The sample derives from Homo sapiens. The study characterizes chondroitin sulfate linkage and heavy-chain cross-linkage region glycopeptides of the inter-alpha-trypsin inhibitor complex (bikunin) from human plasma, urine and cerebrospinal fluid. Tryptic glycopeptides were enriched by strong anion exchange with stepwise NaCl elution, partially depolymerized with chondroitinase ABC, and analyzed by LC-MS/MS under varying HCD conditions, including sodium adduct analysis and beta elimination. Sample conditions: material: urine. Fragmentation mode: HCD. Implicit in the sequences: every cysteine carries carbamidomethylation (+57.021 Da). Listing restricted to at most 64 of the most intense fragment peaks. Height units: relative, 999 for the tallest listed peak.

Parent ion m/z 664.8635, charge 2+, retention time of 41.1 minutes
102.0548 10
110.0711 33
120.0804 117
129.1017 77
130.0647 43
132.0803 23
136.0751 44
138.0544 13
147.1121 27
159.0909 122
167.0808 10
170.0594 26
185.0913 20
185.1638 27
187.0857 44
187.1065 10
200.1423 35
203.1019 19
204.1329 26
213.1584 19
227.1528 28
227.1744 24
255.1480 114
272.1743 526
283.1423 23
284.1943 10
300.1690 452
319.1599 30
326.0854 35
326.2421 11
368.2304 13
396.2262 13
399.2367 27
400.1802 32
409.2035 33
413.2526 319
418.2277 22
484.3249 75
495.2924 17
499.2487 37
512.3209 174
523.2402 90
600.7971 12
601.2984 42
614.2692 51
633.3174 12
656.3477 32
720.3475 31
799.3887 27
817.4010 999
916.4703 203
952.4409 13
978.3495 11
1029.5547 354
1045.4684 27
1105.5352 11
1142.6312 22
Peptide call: WILVPSSQVDGK
Assignment confidence: 99%
Alternative assignments: none close
Modified residues: none
Calculated monoisotopic mass: 1327.7136 Da
Precursor mass error: -0.9 ppm
Matched intensity: 80%
Bonds covered: 10 of 11
From protein: Poliovirus receptor (PVR, P15151)
Taxon: Homo sapiens
Residues the ladder does not order: S7-Q8
Explained peaks: y1 (147.1121); y2 (204.1329); y3 (319.1599); y4 (418.2277); y6 (633.3174); y7 (720.3475); y8 (817.4010); y8^2 (409.2035); y9 (916.4703); y10 (1029.5547); y11 (1142.6312); b2 (300.1690); b3 (413.2526); b4 (512.3209); y1-18 (129.1017); y2-17 (187.1065); y8-18 (799.3887); a2 (272.1743); a4 (484.3249); precursor-17^2 (656.3477); internal PS-18 (167.0808); internal PS (185.0913); internal LV-28 (185.1638); internal LV (213.1584); internal IL (227.1744); internal ILV (326.2421); internal PSSQ (400.1802); internal PSSQV (499.2487); immonium W (159.0909)